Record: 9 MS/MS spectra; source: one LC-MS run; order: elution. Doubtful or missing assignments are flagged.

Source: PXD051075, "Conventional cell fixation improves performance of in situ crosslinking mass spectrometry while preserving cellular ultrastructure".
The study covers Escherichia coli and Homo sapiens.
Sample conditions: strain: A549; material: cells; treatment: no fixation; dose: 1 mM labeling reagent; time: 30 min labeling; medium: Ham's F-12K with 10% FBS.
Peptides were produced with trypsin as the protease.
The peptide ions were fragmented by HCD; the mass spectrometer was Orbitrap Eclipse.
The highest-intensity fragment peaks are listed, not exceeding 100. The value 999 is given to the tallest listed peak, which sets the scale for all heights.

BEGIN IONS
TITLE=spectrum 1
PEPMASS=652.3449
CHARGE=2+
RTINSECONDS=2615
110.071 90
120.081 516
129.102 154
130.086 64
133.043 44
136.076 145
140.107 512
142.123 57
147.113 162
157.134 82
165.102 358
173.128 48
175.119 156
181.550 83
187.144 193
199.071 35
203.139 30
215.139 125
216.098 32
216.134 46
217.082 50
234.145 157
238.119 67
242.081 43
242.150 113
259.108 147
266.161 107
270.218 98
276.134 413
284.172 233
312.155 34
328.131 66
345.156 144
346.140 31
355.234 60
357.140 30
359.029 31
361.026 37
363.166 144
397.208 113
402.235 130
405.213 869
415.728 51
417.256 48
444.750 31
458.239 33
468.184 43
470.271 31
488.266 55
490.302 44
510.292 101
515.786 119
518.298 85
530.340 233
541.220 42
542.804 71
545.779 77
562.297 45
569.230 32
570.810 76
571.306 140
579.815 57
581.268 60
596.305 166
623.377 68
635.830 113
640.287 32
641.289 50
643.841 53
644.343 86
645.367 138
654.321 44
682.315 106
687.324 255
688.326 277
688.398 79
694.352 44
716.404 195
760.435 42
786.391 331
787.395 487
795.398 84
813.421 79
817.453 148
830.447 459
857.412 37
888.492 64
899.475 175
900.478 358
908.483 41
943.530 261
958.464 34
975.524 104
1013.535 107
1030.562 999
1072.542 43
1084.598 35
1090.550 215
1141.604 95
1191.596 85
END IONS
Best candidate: YGK(prop)IVGC(cam)SVHK, probability 0.85
Peak labels: 110.071 -> immonium H; 129.102 -> y1-H2O; 130.086 -> y1-NH3; 133.043 -> immonium C(cam); 136.076 -> immonium Y; 147.113 -> y1; 266.161 -> y2-H2O; 284.172 -> y2; 405.213 -> b3; 470.271 -> y4; 490.302 -> a4; 518.298 -> b4; 562.297 -> y10-NH3^2; 570.810 -> y10^2; 687.324 -> y6; 786.391 -> y7; 899.475 -> y8

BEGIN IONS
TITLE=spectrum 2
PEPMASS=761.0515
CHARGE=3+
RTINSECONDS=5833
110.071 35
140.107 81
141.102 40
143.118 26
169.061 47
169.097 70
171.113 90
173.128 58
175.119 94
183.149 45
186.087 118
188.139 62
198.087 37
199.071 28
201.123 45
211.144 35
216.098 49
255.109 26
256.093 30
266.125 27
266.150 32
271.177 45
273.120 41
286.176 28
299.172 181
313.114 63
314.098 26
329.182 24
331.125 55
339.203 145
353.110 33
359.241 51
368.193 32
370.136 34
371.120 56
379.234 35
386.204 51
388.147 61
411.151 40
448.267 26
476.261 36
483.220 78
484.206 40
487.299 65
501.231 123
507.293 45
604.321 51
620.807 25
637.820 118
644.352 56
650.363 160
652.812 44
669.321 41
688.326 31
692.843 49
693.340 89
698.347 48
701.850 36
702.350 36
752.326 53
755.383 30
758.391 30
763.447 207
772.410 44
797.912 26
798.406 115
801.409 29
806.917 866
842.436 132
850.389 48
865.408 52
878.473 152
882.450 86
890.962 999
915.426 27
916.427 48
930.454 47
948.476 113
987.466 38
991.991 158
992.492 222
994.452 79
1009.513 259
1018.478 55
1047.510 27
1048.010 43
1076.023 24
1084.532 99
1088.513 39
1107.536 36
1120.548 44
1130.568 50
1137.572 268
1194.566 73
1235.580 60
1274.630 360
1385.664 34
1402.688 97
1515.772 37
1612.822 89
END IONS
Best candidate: LGQSDPAPLQHQMDIYQK(prop)R, probability 0.90
Peak labels: 110.071 -> immonium H; 141.102 -> internal-PA-CO; 143.118 -> a2; 169.097 -> internal-PA; 171.113 -> b2; 175.119 -> y1; 183.149 -> internal-PL-CO; 186.087 -> internal-GQ; 198.087 -> internal-QS-H2O; 211.144 -> internal-PL; 216.098 -> internal-QS; 255.109 -> internal-GQS-H2O; 266.125 -> internal-QH; 266.150 -> internal-PAP; 271.177 -> a3; 273.120 -> internal-GQS; 299.172 -> b3; 313.114 -> internal-QSD-H2O; 331.125 -> internal-QSD; 339.203 -> internal-PLQ; 359.241 -> y2; 368.193 -> b4-H2O; 379.234 -> internal-PAPL; 386.204 -> b4; 388.147 -> internal-GQSD; 476.261 -> internal-PLQH; 483.220 -> b5-H2O; 484.206 -> b5-NH3; 487.299 -> y3; 501.231 -> b5; 507.293 -> internal-PAPLQ; 604.321 -> internal-PLQHQ; 637.820 -> y9^2; 644.352 -> internal-PAPLQH; 650.363 -> y4; 669.321 -> b7; 692.843 -> y10-H2O^2; 693.340 -> b13-H2O^2; 701.850 -> y10^2; 702.350 -> y10^2 M+1; 755.383 -> prec-NH3^3; 758.391 -> y11^2; 763.447 -> y5; 797.912 -> y12-H2O^2; 798.406 -> y12-NH3^2; 806.917 -> y12^2; 842.436 -> y13^2; 878.473 -> y6; 882.450 -> y14-NH3^2; 890.962 -> y14^2; 948.476 -> y15^2; 991.991 -> y16^2; 992.492 -> y7-NH3; 1009.513 -> y7; 1047.510 -> y17-NH3^2; 1048.010 -> y17-NH3^2 M+1; 1076.023 -> y18-NH3^2; 1084.532 -> y18^2; 1120.548 -> y8-NH3; 1137.572 -> y8; 1274.630 -> y9; 1385.664 -> b13-H2O; 1402.688 -> y10; 1515.772 -> y11; 1612.822 -> y12

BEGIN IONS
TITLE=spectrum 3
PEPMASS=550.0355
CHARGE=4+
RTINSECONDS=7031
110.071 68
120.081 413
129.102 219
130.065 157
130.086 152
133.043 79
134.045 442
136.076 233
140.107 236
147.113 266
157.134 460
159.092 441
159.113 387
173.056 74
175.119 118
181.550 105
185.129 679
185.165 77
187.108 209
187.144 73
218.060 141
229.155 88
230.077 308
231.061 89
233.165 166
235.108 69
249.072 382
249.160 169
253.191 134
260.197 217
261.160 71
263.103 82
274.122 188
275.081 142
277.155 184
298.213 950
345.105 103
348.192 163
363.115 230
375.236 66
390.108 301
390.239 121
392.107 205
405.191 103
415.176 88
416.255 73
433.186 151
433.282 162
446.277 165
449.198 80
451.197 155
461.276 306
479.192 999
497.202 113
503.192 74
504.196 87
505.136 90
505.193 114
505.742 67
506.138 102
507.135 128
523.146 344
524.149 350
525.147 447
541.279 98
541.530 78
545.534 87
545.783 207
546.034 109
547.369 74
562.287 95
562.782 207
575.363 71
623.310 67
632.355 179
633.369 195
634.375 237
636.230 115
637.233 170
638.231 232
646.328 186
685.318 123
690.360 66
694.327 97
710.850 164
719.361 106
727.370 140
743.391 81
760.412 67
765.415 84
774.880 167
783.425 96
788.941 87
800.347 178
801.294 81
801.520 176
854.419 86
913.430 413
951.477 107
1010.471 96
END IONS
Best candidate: QTDFEHRIPK(prop)EQWWLK, probability 0.90
Peak labels: 110.071 -> immonium H; 120.081 -> immonium F; 129.102 -> y1-H2O; 130.086 -> y1-NH3; 147.113 -> y1; 159.092 -> immonium W; 260.197 -> y2; 446.277 -> y3; 449.198 -> b7-NH3^2; 505.742 -> b8-NH3^2; 545.534 -> prec-H2O^4; 545.783 -> prec-NH3^4; 546.034 -> prec-NH3^4 M+1; 562.782 -> b9^2; 632.355 -> y4; 646.328 -> b10-NH3^2; 690.360 -> y15^3; 710.850 -> b11-NH3^2; 719.361 -> b11^2; 743.391 -> y5-NH3; 760.412 -> y5; 774.880 -> b12-NH3^2; 788.941 -> y11^2; 1010.471 -> b8-NH3

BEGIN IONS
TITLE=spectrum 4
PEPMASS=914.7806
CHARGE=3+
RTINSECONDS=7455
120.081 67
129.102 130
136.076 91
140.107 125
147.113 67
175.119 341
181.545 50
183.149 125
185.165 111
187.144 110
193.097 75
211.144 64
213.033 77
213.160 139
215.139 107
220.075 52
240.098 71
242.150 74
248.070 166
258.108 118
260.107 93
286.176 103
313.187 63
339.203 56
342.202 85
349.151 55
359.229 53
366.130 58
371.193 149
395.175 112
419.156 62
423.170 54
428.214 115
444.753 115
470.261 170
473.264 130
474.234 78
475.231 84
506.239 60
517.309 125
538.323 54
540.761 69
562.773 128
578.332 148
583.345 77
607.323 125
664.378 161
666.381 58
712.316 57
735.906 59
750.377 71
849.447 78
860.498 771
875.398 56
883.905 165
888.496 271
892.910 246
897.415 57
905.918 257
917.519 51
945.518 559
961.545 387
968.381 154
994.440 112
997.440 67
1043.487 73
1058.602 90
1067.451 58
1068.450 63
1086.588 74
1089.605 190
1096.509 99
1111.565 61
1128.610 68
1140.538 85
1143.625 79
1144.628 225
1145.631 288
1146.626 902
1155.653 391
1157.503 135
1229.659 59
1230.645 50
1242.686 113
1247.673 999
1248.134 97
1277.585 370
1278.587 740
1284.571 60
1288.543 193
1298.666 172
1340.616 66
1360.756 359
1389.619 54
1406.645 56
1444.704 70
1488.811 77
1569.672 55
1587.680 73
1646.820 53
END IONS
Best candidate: SC(cam)PETLTHAVGMSESPIGPK(prop)STMLR, probability 0.35
Peak labels: 175.119 -> y1; 220.075 -> a2; 248.070 -> b2; 339.203 -> internal-GPK(prop); 444.753 -> y7^2; 470.261 -> internal-PK(prop)ST; 473.264 -> y8^2; 578.332 -> y10^2; 607.323 -> y5; 888.496 -> y7; 945.518 -> y8; 997.440 -> b9; 1058.602 -> y9; 1096.509 -> b10; 1155.653 -> y10; 1242.686 -> y11; 1248.134 -> y23^2; 1284.571 -> b12; 1569.672 -> b15-H2O; 1587.680 -> b15; 1646.820 -> y15

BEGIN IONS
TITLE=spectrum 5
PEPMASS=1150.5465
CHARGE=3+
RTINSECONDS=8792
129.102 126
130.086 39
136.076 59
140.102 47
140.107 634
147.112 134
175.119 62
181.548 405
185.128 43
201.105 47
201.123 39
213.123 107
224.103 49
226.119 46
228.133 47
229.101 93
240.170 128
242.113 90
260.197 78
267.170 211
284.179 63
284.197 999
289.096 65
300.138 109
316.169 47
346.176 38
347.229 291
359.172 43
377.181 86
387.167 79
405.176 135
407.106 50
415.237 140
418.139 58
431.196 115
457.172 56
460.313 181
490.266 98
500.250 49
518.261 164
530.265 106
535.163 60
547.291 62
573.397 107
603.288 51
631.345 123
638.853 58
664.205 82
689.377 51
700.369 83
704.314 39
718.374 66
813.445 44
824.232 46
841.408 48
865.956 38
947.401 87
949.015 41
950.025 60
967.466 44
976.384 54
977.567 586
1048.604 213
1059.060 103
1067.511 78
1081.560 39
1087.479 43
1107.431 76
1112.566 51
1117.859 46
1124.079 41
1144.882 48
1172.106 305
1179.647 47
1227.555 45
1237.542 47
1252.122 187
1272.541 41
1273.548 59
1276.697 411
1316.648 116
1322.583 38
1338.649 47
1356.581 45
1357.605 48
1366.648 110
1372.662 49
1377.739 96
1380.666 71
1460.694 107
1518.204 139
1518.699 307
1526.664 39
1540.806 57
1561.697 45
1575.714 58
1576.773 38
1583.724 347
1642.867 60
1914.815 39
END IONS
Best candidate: VK(prop)MDC(cam)QEC(cam)PEGYRVTYTPMAPGSYLISIK, probability 0.90
Peak labels: 129.102 -> y1-H2O; 130.086 -> y1-NH3; 136.076 -> immonium Y; 147.112 -> y1; 201.105 -> internal-PM-CO; 201.123 -> internal-VT; 224.103 -> internal-PGS-H2O; 226.119 -> internal-APG; 229.101 -> internal-PM; 242.113 -> internal-PGS; 260.197 -> y2; 267.170 -> b2-NH3; 284.197 -> b2; 289.096 -> internal-C(cam)Q; 300.138 -> internal-PMA; 316.169 -> internal-K(prop)M; 347.229 -> y3; 405.176 -> internal-PGSY; 407.106 -> internal-MDC(cam); 415.237 -> b3; 418.139 -> internal-C(cam)QE; 431.196 -> internal-K(prop)MD; 460.313 -> y4; 518.261 -> internal-PGSYL; 530.265 -> b4; 535.163 -> internal-MDC(cam)Q; 573.397 -> y5; 603.288 -> internal-PEGYR; 631.345 -> internal-PGSYLI; 638.853 -> y12^2; 689.377 -> y13^2; 947.401 -> b7; 949.015 -> y17^2; 977.567 -> y9; 1048.604 -> y10; 1059.060 -> y19^2; 1087.479 -> b17^2; 1107.431 -> b8; 1144.882 -> prec-NH3^3; 1172.106 -> y21^2; 1179.647 -> y11; 1252.122 -> y22^2; 1276.697 -> y12; 1316.648 -> y23^2; 1377.739 -> y13; 1380.666 -> y24^2; 1460.694 -> y25^2; 1518.204 -> y26^2; 1518.699 -> y26^2 M+1; 1540.806 -> y14; 1583.724 -> y27^2

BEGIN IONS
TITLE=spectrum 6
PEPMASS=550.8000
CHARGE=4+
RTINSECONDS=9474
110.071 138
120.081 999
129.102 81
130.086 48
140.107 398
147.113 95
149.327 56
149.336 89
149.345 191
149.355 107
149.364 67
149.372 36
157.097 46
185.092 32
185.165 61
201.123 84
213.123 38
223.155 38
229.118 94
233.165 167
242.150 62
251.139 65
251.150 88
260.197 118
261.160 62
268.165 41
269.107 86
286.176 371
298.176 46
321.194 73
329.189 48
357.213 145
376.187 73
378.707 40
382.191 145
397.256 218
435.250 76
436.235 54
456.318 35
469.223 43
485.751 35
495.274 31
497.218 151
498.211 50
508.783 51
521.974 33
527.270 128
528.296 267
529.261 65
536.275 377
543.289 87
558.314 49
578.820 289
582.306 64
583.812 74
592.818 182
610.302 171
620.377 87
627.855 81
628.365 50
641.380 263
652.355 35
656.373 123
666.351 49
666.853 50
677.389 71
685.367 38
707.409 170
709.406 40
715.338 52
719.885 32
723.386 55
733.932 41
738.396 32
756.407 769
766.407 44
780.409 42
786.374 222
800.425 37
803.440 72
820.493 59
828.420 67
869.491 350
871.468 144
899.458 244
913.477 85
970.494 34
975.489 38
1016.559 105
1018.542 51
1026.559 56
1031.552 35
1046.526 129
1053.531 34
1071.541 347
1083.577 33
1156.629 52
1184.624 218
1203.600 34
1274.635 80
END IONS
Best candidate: TK(prop)AGDLRDTGIFLDLMHLK, probability 0.85
Peak labels: 110.071 -> immonium H; 120.081 -> immonium F; 129.102 -> y1-H2O; 130.086 -> y1-NH3; 147.113 -> y1; 201.123 -> internal-DL-CO; 223.155 -> internal-HL-CO; 229.118 -> internal-DL; 233.165 -> internal-IF-CO; 251.150 -> internal-HL; 260.197 -> y2; 261.160 -> internal-IF; 268.165 -> b2-H2O; 269.107 -> internal-MH; 286.176 -> b2; 321.194 -> y5^2; 357.213 -> b3; 376.187 -> internal-FLD; 378.707 -> y6^2; 382.191 -> internal-LMH; 397.256 -> y3; 435.250 -> y7^2; 495.274 -> internal-LMHL; 497.218 -> internal-DLMH; 508.783 -> y8^2; 527.270 -> b10-H2O^2; 528.296 -> y4; 529.261 -> b5; 536.275 -> b10^2; 583.812 -> b11-H2O^2; 592.818 -> b11^2; 641.380 -> y5; 666.351 -> b12^2; 666.853 -> b12^2 M+1; 685.367 -> b18^3; 738.396 -> y6-H2O; 756.407 -> y6; 780.409 -> b14^2; 869.491 -> y7; 913.477 -> b8; 1016.559 -> y8; 1018.542 -> b18-H2O^2; 1053.531 -> b10-H2O; 1071.541 -> b10; 1156.629 -> a11; 1184.624 -> b11

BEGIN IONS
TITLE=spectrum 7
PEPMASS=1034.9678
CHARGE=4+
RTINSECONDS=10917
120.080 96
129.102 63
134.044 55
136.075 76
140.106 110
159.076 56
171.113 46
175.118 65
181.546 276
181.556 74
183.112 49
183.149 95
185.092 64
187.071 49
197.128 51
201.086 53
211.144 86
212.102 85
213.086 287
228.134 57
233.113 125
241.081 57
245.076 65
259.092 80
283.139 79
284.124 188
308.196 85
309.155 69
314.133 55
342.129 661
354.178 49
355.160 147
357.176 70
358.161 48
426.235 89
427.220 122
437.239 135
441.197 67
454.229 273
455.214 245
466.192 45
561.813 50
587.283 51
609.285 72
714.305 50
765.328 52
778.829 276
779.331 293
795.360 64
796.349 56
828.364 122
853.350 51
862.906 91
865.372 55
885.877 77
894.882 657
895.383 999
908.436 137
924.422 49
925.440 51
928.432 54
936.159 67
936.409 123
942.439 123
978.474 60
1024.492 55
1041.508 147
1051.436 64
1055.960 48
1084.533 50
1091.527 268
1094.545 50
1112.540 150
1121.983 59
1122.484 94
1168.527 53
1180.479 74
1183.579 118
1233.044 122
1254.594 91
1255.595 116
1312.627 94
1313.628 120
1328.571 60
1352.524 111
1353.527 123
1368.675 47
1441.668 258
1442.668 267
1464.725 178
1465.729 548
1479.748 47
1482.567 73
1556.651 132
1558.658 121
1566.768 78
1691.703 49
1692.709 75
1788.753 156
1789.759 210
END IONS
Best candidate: LGLGIDEDEVAAEEPN(deam)AAVPDEIPPLEGDEDASRMEEVD, probability 0.40
Peak labels: 134.044 -> y1; 171.113 -> b2; 228.134 -> internal-GLG; 233.113 -> y2; 284.124 -> internal-PN(deam)A; 308.196 -> internal-IPP; 342.129 -> internal-EPN(deam); 355.160 -> internal-PN(deam)AA; 357.176 -> internal-N(deam)AAV; 358.161 -> internal-IDE; 437.239 -> internal-EIPP; 441.197 -> internal-VPDE; 454.229 -> internal-PN(deam)AAV; 455.214 -> internal-PDEI; 609.285 -> internal-PPLEGD; 865.372 -> y7; 885.877 -> y16-H2O^2; 894.882 -> y16^2; 895.383 -> y16^2 M+1; 924.422 -> b9-H2O; 936.409 -> y8; 942.439 -> b9; 1041.508 -> b10; 1051.436 -> y9; 1094.545 -> b11-H2O; 1112.540 -> b11; 1121.983 -> y20^2; 1122.484 -> y20^2 M+1; 1180.479 -> y10; 1183.579 -> b12; 1312.627 -> b13; 1313.628 -> b13 M+1; 1352.524 -> y12; 1353.527 -> y12 M+1; 1441.668 -> b14; 1442.668 -> b14 M+1; 1691.703 -> y15; 1692.709 -> y15 M+1; 1788.753 -> y16; 1789.759 -> y16 M+1

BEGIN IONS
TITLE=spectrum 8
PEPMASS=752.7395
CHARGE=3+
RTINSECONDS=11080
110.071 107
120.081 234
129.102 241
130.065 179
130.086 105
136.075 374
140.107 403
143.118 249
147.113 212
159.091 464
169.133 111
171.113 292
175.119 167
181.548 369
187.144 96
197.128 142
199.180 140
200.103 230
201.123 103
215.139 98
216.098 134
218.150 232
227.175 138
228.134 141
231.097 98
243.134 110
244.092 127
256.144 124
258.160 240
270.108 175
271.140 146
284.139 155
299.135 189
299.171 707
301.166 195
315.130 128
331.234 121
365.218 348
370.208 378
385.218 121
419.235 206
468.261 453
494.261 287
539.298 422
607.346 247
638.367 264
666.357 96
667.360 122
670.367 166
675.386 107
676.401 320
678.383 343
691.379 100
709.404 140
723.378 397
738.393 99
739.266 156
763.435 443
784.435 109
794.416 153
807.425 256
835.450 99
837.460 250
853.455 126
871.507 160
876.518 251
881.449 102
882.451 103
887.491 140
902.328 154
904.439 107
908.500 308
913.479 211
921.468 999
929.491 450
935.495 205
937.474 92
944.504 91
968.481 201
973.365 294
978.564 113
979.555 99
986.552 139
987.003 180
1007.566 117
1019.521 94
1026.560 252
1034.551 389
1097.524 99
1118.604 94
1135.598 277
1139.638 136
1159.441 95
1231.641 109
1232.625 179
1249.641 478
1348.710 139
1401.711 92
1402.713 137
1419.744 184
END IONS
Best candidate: VAQAPWK(prop)AVNTLNEALEFAK, probability 0.90
Peak labels: 120.081 -> immonium F; 129.102 -> y1-H2O; 130.086 -> y1-NH3; 143.118 -> a2; 147.113 -> y1; 159.091 -> immonium W; 171.113 -> b2; 187.144 -> internal-TL-CO; 197.128 -> internal-TL-H2O; 200.103 -> internal-AQ; 201.123 -> y2-NH3; 215.139 -> internal-TL; 216.098 -> internal-NT; 218.150 -> y2; 228.134 -> internal-LN; 243.134 -> internal-LE; 244.092 -> internal-NE; 256.144 -> internal-PW-CO; 271.140 -> internal-AQA; 284.139 -> internal-PW; 299.171 -> b3; 315.130 -> internal-NEA; 365.218 -> y3; 370.208 -> b4; 419.235 -> b7^2; 468.261 -> internal-PWK(prop); 494.261 -> y4; 539.298 -> internal-APWK(prop); 607.346 -> y5; 638.367 -> internal-PWK(prop)AV; 678.383 -> y6; 807.425 -> y7; 837.460 -> b7; 904.439 -> y8-NH3; 908.500 -> b8; 921.468 -> y8; 935.495 -> y16-NH3^2; 1007.566 -> b9; 1034.551 -> y9; 1135.598 -> y10; 1231.641 -> y11-H2O; 1232.625 -> y11-NH3; 1249.641 -> y11; 1348.710 -> y12; 1402.713 -> y13-NH3; 1419.744 -> y13

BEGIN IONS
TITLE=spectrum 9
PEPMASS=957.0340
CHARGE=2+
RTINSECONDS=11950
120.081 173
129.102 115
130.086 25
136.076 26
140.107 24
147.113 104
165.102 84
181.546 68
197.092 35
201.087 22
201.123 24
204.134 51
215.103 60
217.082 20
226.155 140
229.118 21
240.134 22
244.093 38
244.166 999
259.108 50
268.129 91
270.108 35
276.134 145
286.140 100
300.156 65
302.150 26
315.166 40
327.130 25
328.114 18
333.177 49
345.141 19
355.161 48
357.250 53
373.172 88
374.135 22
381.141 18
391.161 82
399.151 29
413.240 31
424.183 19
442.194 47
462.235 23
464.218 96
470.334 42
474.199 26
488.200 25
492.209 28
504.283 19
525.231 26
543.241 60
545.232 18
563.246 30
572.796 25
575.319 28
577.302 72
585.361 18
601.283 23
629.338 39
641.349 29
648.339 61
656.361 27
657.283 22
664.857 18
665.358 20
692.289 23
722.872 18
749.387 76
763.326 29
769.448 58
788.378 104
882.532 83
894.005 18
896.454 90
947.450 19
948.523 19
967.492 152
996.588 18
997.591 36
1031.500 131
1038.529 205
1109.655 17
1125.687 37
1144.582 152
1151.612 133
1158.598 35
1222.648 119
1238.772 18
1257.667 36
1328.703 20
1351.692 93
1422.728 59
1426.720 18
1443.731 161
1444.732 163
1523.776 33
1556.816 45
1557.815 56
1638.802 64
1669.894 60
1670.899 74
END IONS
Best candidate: ASASSTNLK(prop)DILADLIPK, probability 0.90
Peak labels: 129.102 -> y1-H2O; 130.086 -> y1-NH3; 147.113 -> y1; 226.155 -> y2-H2O; 244.166 -> y2; 300.156 -> internal-LAD; 357.250 -> y3; 413.240 -> internal-LK(prop)D; 470.334 -> y4; 572.796 -> b11^2; 585.361 -> y5; 629.338 -> b12^2; 664.857 -> b13^2; 665.358 -> b13^2 M+1; 948.523 -> prec-NH3^2; 997.591 -> y9; 1031.500 -> b10; 1144.582 -> b11; 1257.667 -> b12; 1328.703 -> b13; 1443.731 -> b14; 1444.732 -> b14 M+1; 1556.816 -> b15; 1557.815 -> b15 M+1; 1669.894 -> b16; 1670.899 -> b16 M+1